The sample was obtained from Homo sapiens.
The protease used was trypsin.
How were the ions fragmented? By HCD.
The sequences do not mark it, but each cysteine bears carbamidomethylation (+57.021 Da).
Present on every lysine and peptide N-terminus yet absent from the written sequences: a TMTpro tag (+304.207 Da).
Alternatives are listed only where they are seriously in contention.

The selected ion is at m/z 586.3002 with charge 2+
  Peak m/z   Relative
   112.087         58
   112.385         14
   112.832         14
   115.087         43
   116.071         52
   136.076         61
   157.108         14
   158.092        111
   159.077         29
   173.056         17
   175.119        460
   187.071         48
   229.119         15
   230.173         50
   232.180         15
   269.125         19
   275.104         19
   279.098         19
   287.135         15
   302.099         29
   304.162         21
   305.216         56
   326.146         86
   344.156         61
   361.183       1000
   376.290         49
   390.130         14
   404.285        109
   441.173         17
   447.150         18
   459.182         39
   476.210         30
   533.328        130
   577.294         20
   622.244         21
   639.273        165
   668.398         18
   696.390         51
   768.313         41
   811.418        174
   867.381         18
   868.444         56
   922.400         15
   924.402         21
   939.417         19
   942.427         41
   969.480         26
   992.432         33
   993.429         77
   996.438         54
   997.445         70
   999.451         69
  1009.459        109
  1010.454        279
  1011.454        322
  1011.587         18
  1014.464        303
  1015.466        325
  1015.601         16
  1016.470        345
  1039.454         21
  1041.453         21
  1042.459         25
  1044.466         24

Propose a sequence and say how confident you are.
1) VEYDGER 0.99

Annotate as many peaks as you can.
175.119 → y1
304.162 → y2
361.183 → y3
476.210 → y4
639.273 → y5
768.313 → y6
404.285 → b1
533.328 → b2
696.390 → b3
811.418 → b4
868.444 → b5
157.108 → y1-H2O
158.092 → y1-NH3
287.135 → y2-NH3
344.156 → y3-NH3
459.182 → y4-NH3
622.244 → y5-NH3
376.290 → a1
668.398 → a3
577.294 → prec-H2O^2
159.077 → GE-CO internal
173.056 → DG internal
187.071 → GE internal
279.098 → YD internal
302.099 → DGE internal
112.087 → Imm-R-NH3
136.076 → Imm-Y
305.216 → whole tag

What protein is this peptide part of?
Serine/threonine-protein kinase PLK1 (PLK1, P53350), residues 201 to 207.

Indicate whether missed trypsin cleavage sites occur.
The peptide contains none.

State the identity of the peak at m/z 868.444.
At m/z 868.444: b5, corresponding to the first 5 residues (VEYDG), charge 1+.

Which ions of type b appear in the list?
b1, b2, b3, b4 and b5.